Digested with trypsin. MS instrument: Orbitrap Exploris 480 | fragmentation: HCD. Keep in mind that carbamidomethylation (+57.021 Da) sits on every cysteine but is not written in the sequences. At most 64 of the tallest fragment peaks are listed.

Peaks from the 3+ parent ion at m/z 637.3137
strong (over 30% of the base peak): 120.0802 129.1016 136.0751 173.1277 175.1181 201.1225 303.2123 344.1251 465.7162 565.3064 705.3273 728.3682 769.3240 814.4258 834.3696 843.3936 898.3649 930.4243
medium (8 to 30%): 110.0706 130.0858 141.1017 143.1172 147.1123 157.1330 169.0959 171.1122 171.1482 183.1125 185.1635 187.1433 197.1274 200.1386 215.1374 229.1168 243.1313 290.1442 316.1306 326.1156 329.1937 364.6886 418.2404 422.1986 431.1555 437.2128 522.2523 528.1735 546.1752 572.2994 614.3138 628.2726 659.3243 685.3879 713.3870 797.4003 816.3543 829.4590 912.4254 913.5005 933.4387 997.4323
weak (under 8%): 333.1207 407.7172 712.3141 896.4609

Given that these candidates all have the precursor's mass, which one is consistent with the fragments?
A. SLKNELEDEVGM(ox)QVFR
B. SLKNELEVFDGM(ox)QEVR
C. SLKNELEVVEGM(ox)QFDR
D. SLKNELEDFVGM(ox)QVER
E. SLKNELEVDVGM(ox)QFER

C, which is SLKNELEVVEGM(ox)QFDR. Matched b and y ions per candidate: 6 for A, 8 for B, 13 for C, 6 for D and 9 for E.

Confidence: very high, 99%
Explained peaks:
| m/z | ion |
|---|---|
| 120.0802 | immonium F |
| 173.1277 | a(2) |
| 175.1181 | y(1) |
| 183.1125 | b(2)-H2O |
| 201.1225 | b(2) |
| 290.1442 | y(2) |
| 333.1207 | int. GM(ox)Q |
| 407.7172 | b(7)++ |
| 437.2128 | y(3) |
| 572.2994 | b(5) |
| 685.3879 | b(6) |
| 705.3273 | y(6)-CH4SO |
| 712.3141 | y(5) |
| 728.3682 | b(13)-H2O++ |
| 769.3240 | y(6) |
| 797.4003 | b(7)-NH3 |
| 814.4258 | b(7) |
| 834.3696 | y(7)-CH4SO |
| 896.4609 | b(8)-NH3 |
| 898.3649 | y(7) |
| 913.5005 | b(8) |
| 933.4387 | y(8)-CH4SO |
| 997.4323 | y(8) |